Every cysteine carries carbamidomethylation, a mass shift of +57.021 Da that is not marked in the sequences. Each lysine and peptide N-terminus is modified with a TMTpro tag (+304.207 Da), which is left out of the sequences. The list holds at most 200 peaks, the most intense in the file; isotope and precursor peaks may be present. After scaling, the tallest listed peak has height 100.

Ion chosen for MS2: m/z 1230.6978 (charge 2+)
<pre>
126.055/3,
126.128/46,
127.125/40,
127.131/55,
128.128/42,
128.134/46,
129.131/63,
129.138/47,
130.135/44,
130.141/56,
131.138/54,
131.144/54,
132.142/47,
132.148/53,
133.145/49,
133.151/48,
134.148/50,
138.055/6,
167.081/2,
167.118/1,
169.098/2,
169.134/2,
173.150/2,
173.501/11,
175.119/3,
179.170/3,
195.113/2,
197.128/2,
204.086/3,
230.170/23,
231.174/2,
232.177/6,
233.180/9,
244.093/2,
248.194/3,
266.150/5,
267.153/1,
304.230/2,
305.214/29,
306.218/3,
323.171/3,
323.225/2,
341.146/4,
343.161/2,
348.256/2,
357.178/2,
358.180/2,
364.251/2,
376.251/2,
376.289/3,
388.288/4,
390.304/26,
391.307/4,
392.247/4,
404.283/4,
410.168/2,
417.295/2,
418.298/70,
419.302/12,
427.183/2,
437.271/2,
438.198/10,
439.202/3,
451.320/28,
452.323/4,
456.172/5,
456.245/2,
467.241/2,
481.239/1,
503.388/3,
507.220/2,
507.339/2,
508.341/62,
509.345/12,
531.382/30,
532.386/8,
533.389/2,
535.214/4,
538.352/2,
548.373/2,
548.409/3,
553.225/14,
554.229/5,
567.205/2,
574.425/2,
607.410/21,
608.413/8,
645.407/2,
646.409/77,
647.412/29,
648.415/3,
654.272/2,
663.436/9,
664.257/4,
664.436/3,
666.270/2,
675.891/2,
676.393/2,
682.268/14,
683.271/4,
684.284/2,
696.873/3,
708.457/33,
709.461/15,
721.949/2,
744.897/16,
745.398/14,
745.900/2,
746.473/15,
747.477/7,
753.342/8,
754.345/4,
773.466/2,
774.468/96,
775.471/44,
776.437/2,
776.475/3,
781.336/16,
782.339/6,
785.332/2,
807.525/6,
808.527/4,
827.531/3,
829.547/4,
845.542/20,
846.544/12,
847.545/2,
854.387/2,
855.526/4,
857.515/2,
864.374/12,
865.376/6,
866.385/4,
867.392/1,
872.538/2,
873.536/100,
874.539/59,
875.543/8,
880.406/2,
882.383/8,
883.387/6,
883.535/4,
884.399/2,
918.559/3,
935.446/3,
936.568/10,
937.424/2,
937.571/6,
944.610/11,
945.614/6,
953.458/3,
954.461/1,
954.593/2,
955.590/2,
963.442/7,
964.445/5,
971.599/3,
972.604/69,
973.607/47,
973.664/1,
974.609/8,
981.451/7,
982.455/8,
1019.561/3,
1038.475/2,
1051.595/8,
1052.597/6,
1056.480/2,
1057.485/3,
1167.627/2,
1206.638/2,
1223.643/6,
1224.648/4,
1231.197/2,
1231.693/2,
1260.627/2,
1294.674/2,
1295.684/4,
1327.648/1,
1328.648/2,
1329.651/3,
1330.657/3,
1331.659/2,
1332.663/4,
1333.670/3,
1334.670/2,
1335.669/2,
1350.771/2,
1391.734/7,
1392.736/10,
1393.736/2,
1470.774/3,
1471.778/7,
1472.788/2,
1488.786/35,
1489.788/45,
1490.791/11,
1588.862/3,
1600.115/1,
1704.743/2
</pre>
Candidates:
- LLDQVVPPAGDDEVTVGK: very high, 99%
PTMs: only the fixed ones | Molecular formula: C97[13C]14H184N22[15N]4O35 | Calculated mass: 2459.3769 Da | Precursor error: +1.7 ppm | Bond coverage: 16 of 17 | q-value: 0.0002 | Order taken from the database: G10-D11
Ions assigned:
- 126.128: reporter
- 127.125: reporter
- 127.131: reporter
- 128.128: reporter
- 128.134: reporter
- 129.131: reporter
- 129.138: reporter
- 130.135: reporter
- 130.141: reporter
- 131.138: reporter
- 131.144: reporter
- 132.142: reporter
- 132.148: reporter
- 133.145: reporter
- 133.151: reporter
- 134.148: reporter
- 167.118: int(PP-CO)
- 169.098: int(PA)
- 169.134: int(VP-CO)
- 195.113: int(PP)
- 197.128: int(VP)
- 244.093: int(DQ)
- 266.150: int(PPA)
- 267.153: int(PPA) iso1
- 305.214: intact tag
- 306.218: intact tag iso1
- 323.171: int(PPAG)
- 341.146: int(PAGD)
- 343.161: int(DQV)
- 357.178: int(LDQ)
- 390.304: a1
- 391.307: a1 iso1
- 418.298: b1
- 419.302: b1 iso1
- 438.198: int(PPAGD)
- 439.202: int(PPAGD) iso1
- 451.320: y1
- 452.323: y1 iso1
- 456.172: int(PAGDD)
- 456.245: int(LDQV)
- 503.388: a2
- 508.341: y2
- 509.345: y2 iso1
- 531.382: b2
- 532.386: b2 iso1
- 533.389: b2 iso2
- 553.225: int(PPAGDD)
- 554.229: int(PPAGDD) iso1
- 607.410: y3
- 608.413: y3 iso1
- 646.409: b3
- 647.412: b3 iso1
- 648.415: b3 iso2
- 708.457: y4
- 709.461: y4 iso1
- 744.897: y12(2+)
- 745.398: y12(2+) iso1
- 745.900: y12(2+) iso2
- 746.473: a4
- 747.477: a4 iso1
- 774.468: b4
- 775.471: b4 iso1
- 776.475: b4 iso2
- 807.525: y5
- 808.527: y5 iso1
- 845.542: a5
- 846.544: a5 iso1
- 847.545: a5 iso2
- 855.526: b5-H2O
- 873.536: b5
- 874.539: b5 iso1
- 875.543: b5 iso2
- 918.559: y6-H2O
- 936.568: y6
- 937.571: y6 iso1
- 944.610: a6
- 945.614: a6 iso1
- 954.593: b6-H2O
- 955.590: b6-H2O iso1
- 972.604: b6
- 973.607: b6 iso1
- 974.609: b6 iso2
- 1051.595: y7
- 1052.597: y7 iso1
- 1223.643: y9
- 1224.648: y9 iso1
- 1294.674: y10
- 1295.684: y10 iso1
- 1391.734: y11
- 1392.736: y11 iso1
- 1393.736: y11 iso2
- 1470.774: y12-H2O
- 1488.786: y12
- 1489.788: y12 iso1
- 1490.791: y12 iso2

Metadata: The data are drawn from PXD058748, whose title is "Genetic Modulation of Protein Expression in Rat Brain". The analysed material came from Rattus norvegicus. Recorded for this sample: material: whole brain. Proteolysis was carried out with trypsin. Note that the data were acquired on Orbitrap Fusion with HCD fragmentation.